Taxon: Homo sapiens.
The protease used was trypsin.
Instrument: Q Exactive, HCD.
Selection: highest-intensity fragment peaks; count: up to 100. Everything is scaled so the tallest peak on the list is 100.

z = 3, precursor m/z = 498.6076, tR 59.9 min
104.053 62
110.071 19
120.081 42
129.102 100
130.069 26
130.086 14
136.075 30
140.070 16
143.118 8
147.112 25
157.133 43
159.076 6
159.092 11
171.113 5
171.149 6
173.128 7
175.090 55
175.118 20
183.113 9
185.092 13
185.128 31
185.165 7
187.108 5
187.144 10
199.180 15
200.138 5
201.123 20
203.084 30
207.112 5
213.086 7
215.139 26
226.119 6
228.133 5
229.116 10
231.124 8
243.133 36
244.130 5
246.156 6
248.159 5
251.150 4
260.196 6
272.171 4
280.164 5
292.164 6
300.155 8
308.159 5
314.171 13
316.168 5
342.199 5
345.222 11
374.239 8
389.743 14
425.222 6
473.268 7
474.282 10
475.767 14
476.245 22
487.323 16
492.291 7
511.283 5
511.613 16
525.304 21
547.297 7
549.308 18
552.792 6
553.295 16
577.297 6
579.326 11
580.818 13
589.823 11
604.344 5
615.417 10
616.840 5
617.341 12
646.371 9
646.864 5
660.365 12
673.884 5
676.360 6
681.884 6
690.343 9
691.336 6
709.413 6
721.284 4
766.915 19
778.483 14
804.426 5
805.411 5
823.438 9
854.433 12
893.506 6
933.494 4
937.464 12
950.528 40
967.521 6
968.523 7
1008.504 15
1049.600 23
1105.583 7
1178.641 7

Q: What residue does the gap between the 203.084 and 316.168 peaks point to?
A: Gap 113.084: leucine or isoleucine (L/I), residue mass 113.084.

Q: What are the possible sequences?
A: {"MALEVGDYKINLK": 0.99}

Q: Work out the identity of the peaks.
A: 147.112 (y1); 260.196 (y2); 374.239 (y3); 487.323 (y4); 615.417 (y5); 778.483 (y6); 389.743 (y6 2+); 893.506 (y7); 950.528 (y8); 475.767 (y8 2+); 1049.600 (y9); 525.304 (y9 2+); 1178.641 (y10); 589.823 (y10 2+); 646.371 (y11 2+); 681.884 (y12 2+); 203.084 (b2); 316.168 (b3); 129.102 (y1-H2O); 130.086 (y1-NH3); 933.494 (y8-NH3); 580.818 (y10-H2O 2+); 175.090 (a2); 314.171 (int ALE); 342.199 (int LEV); 104.053 (M immonium); 136.075 (Y immonium)
Looks chimeric with: LAGDKANYWWLR (3+, m/z 498.26): 175.118 (y1); 185.128 (b2); 474.282 (y3); 660.365 (y4); 937.464 (y6); 1008.504 (y7)